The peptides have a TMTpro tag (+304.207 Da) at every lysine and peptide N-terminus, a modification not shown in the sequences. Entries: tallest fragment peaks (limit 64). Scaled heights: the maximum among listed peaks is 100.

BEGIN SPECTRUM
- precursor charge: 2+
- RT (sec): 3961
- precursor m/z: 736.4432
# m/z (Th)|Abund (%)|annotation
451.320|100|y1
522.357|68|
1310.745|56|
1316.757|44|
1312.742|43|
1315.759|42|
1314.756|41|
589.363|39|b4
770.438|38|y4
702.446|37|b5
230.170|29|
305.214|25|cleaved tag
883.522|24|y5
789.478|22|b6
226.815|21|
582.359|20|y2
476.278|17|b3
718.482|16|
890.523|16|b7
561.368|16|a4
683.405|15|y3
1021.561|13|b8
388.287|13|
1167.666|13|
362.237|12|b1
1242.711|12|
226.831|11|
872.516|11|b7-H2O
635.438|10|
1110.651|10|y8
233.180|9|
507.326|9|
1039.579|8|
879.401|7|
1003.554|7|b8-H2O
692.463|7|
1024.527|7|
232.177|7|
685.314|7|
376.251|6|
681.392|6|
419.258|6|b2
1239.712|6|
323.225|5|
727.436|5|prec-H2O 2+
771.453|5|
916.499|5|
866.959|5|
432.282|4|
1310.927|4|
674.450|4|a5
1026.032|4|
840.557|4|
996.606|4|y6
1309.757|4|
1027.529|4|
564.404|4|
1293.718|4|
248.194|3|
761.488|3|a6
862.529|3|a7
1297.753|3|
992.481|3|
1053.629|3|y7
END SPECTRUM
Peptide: GGGILSTMK (0.99)
PTMs: only the fixed ones; Error: -0.5 ppm; Share of listed intensity explained: 45%; Bond coverage: 8 of 8; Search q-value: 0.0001; Species: Bdellovibrio bacteriovorus; Precursor neutral mass: 1470.872 Da; Residues whose order the peaks leave open: none

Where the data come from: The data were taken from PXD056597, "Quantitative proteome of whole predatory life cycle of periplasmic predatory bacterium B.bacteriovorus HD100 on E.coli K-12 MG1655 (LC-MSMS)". The origin of the sample is Bdellovibrio bacteriovorus HD100. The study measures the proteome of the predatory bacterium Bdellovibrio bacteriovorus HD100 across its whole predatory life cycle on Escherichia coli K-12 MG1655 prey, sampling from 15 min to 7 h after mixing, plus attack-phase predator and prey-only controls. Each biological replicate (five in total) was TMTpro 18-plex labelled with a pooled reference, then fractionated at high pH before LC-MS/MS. Conditions of this sample: strain: HD100 and K-12 MG1655; material: cell pellet; genotype: wild type; medium: Ca/HEPES buffer. Proteins were subjected to digestion with trypsin. Instrument for these spectra: Orbitrap Fusion Lumos.